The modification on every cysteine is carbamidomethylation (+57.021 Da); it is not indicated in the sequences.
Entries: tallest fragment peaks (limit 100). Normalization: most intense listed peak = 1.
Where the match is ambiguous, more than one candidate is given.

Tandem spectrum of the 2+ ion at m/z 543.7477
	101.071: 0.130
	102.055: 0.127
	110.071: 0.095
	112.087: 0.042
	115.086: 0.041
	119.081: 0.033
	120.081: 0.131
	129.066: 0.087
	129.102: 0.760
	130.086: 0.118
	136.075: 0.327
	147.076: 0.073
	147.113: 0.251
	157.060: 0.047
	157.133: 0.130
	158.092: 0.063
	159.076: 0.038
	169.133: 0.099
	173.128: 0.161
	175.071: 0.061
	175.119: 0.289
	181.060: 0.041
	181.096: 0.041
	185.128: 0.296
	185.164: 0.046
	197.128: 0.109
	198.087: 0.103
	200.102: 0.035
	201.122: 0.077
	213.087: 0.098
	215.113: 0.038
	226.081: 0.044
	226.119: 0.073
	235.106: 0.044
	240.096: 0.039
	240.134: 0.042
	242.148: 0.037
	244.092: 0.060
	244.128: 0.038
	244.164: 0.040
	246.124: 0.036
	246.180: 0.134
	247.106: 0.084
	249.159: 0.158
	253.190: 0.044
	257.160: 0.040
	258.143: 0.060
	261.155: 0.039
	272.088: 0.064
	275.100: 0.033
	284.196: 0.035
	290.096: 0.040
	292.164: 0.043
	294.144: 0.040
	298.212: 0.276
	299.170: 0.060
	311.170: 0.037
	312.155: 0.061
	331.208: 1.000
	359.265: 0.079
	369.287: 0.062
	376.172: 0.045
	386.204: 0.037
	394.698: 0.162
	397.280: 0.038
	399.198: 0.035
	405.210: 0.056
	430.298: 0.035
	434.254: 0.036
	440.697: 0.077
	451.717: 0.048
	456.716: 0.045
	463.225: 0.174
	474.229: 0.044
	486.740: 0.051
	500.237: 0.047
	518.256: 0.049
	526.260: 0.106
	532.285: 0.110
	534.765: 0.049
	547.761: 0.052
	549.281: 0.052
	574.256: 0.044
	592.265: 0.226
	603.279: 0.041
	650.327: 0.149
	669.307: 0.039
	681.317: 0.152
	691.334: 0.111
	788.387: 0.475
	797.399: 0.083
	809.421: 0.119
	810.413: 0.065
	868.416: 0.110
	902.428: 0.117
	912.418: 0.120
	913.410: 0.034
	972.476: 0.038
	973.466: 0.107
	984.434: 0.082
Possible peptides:
* SSDFTDRMK	90%
Monoisotopic mass: 1085.4812 Da
Backbone bonds with an ion: 7 of 8
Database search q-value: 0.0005
Protein: Aquaporin-1 (Aqp1, Q02013)
Location: 235-243
Stretches of unproven order: R7-M8
Explained peaks:
y1-H2O	129.102
y1	147.113
y5	650.327
imm F	120.081
y7	912.418
y1-NH3	130.086
y6	797.399
a2	147.076
b3-H2O	272.088
b2	175.071
y4	549.281
b2-H2O	157.060
y8 2+	500.237
y7 2+	456.716
imm R-NH3	112.087
b3	290.096
y3	434.254
y6 2+	399.198
Likely also present: IANPVEGSSGR, charge 2, m/z 543.78; its peaks: y1 175.119, b2 185.128, b3 299.170, y5 463.225, y6 592.265, y7 691.334, y8 788.387, y9 902.428, y10 973.466

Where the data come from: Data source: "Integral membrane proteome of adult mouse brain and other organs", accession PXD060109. The sample comes from Mus musculus. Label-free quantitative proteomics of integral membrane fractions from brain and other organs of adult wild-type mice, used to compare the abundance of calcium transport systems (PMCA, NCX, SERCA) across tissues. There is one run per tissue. Conditions of this sample: genotype: wild type; material: lung; extract: integral membrane fraction (carbonate-extracted); time: adult. The digesting enzyme was trypsin.